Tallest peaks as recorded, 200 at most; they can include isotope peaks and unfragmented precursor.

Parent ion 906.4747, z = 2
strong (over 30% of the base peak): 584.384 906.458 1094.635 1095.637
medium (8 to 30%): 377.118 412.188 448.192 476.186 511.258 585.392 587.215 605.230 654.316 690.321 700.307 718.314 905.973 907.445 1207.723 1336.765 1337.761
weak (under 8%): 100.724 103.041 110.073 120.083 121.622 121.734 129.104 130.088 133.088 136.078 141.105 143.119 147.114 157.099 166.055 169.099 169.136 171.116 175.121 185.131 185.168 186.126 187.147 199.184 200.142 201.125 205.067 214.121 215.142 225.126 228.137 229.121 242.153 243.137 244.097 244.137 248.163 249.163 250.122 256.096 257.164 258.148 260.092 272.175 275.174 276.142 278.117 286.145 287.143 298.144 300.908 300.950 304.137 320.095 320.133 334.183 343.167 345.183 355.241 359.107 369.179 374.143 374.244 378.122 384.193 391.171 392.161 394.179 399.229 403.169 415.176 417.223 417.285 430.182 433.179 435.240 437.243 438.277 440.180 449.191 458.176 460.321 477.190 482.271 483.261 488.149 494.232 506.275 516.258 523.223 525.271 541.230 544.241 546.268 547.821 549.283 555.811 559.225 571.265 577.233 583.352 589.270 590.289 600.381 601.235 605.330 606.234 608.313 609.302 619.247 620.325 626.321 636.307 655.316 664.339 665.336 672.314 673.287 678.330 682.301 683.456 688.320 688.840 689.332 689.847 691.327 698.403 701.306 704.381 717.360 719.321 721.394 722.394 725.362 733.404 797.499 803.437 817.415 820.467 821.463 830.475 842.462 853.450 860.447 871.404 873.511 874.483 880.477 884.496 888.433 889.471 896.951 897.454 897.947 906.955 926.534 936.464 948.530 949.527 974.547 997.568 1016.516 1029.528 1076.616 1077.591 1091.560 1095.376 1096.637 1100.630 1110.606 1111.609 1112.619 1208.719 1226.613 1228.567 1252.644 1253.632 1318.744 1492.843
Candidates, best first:
* GDM[Oxidation]GVEIPAENVPLVQK: 99%
PTMs: oxidation on M3
Error: +11.8 ppm
Intensity explained: 59%
Cleavages seen: 13 of 16
Peak annotations:
  147.114 y1
  275.174 y2
  374.244 y3
  584.384 y5
  683.456 y6
  797.499 y7
  926.534 y8
  997.568 y9
  1094.635 y10
  547.821 y10(2+)
  1207.723 y11
  1336.765 y12
  1492.843 y14
  320.095 b3
  377.118 b4
  476.186 b5
  605.230 b6
  718.314 b7
  1228.567 b12
  129.104 y1-H2O
  130.088 y1-NH3
  257.164 y2-H2O
  258.148 y2-NH3
  1076.616 y10-H2O
  1318.744 y12-H2O
  256.096 b3-CH4SO
  359.107 b4-H2O
  412.188 b5-CH4SO
  458.176 b5-H2O
  541.230 b6-CH4SO
  587.215 b6-H2O
  654.316 b7-CH4SO
  700.307 b7-H2O
  448.192 a5
  577.233 a6
  690.321 a7
  141.105 internal-PA-CO
  157.099 internal-GV
  169.099 internal-PA
  186.126 internal-NV-CO
  200.142 internal-VQ-CO
  201.125 internal-VE-CO
  205.067 internal-M[Oxidation]G
  214.121 internal-NV
  215.142 internal-EI-CO
  225.126 internal-EI-H2O
  228.137 internal-VQ
  229.121 internal-VE
  243.137 internal-EI
  244.097 internal-EN
  286.145 internal-GVE
  298.144 internal-PAE
  304.137 internal-M[Oxidation]GV
  343.167 internal-ENV
  399.229 internal-GVEI
  433.179 internal-M[Oxidation]GVE
  438.277 internal-PLVQ
  511.258 internal-PAENV
  608.313 internal-PAENVP
  378.122 b4+i
  477.190 b5+i
  585.392 y5+i
  606.234 b6+i
  655.316 b7-CH4SO+i
  691.327 a7+i
  701.306 b7-H2O+i
  719.321 b7+i
  1095.637 y10+i
  1096.637 y10+2i
  1208.719 y11+i
  1337.761 y12+i

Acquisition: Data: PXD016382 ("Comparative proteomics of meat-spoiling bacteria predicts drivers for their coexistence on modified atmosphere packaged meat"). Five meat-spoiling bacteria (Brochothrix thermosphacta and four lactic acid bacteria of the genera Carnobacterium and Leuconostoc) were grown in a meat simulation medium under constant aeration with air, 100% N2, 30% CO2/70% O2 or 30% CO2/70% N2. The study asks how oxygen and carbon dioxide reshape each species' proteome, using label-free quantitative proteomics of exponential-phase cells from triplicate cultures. The enzyme used for digestion was trypsin. The instrument was Q Exactive HF-X, and the fragmentation method was HCD.